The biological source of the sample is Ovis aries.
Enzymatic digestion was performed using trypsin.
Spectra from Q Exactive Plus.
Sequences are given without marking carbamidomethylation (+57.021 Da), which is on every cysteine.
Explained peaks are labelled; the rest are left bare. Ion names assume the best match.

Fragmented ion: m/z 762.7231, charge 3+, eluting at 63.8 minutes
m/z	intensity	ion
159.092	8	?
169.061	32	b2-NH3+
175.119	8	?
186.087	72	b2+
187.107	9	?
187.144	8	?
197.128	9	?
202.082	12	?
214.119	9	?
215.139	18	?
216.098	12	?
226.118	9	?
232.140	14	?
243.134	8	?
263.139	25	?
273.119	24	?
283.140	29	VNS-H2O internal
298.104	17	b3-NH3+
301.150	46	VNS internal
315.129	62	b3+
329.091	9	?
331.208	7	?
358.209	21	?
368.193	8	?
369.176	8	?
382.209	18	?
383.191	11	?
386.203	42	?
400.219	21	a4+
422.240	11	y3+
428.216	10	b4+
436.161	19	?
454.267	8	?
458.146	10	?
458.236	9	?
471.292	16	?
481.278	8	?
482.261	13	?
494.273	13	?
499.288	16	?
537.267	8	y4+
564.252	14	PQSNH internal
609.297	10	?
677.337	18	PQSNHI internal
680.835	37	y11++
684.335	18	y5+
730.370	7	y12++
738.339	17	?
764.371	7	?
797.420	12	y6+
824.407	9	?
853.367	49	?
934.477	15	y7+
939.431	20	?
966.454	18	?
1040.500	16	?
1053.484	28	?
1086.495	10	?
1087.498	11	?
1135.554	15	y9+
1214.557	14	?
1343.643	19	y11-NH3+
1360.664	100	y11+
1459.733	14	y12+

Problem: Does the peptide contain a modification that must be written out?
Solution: No modification to report.

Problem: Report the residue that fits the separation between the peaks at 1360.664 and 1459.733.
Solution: The gap is 99.069, which matches valine (V), residue mass 99.068.

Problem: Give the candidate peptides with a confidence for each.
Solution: GQEIVNSVVPQSNHIFDFQK 99%

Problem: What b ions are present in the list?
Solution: b2, b3 and b4.

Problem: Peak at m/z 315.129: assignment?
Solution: m/z 315.129 is due to b3+, that is, the first 3 residues (GQE), charge 1+.

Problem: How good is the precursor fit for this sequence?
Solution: The theoretical m/z is 762.7220, which gives an error of +1.5 ppm.